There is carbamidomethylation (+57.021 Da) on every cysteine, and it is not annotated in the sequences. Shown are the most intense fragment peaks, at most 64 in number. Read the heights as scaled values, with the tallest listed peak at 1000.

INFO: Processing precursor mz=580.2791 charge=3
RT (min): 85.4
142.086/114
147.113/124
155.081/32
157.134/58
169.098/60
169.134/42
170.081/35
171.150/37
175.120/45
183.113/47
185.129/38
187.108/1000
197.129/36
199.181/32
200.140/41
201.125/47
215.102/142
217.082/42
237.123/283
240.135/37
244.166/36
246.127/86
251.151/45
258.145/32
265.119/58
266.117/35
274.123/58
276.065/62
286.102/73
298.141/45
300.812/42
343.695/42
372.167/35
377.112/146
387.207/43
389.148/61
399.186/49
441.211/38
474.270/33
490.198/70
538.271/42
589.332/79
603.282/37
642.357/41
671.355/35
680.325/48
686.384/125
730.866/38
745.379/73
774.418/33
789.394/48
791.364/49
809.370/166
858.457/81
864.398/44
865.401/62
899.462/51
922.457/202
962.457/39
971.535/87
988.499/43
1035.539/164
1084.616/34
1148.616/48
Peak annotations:
| m/z | ion |
|---|---|
| 147.11 | y(1) |
| 183.11 | int(VT-H2O) |
| 187.11 | a(2) |
| 201.13 | int(VT) |
| 215.10 | b(2) |
| 217.08 | int(TD) |
| 246.13 | int(CL-CO) |
| 258.15 | y(2)-H2O |
| 274.12 | int(CL) |
| 276.07 | int(DC) |
| 298.14 | b(3)-H2O |
| 377.11 | int(TDC) |
| 387.21 | int(CLL) |
| 389.15 | int(DCL) |
| 490.20 | int(TDCL) |
| 680.33 | y(5) |
| 791.36 | y(6)-H2O |
| 809.37 | y(6) |
| 858.46 | y(7)-CH4SO |
| 922.46 | y(7) |
| 971.54 | y(8)-CH4SO |
| 1035.54 | y(8) |
| 1084.62 | y(9)-CH4SO |
| 1148.62 | y(9) |
Proposed sequence: DVTDCLLIEM[Oxidation]EKEK (prob. 99%)
PTMs: oxidation on M10
Molecular formula: C72H123N17O28S2
Calculated mass: 1737.8165 Da
Intensity explained: 57%
Backbone bonds with an ion: 7 of 13
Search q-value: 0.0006
From protein: Cytochrome P450 2E1 (Cyp2e1, P05182)
Position in protein: 264-277
Protein's organism: Rattus norvegicus

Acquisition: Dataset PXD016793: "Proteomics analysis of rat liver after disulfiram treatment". The sample analysed here came from Rattus norvegicus. Conditions of this sample: strain: Sprague-Dawley; material: liver; treatment: none (standard diet alone); dose: 0 mg/kg body weight; medium: standard diet; time: 12 weeks. Proteins were subjected to digestion with trypsin. Data were collected with HCD fragmentation on Q Exactive.